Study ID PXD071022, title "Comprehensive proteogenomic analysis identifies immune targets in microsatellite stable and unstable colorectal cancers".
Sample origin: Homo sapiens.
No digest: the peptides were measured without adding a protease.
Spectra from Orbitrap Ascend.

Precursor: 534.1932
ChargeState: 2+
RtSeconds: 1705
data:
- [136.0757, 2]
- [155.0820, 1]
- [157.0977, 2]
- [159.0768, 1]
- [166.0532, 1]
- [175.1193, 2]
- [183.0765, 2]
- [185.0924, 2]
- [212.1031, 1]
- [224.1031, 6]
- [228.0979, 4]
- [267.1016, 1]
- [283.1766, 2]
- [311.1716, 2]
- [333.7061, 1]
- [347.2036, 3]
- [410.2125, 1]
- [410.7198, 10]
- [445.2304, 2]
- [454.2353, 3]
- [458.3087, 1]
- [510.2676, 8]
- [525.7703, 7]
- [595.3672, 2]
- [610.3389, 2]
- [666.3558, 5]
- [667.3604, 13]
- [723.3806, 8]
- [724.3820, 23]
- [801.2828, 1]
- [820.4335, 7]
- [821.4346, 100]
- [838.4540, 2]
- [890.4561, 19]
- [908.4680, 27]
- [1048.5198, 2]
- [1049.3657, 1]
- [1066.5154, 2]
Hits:
* EHDGSSGMTM(ox) (55%)
Measured neutral mass: 1066.372 Da
Peak identities: 166.05 = y_1, 267.10 = y_2, 801.28 = b_8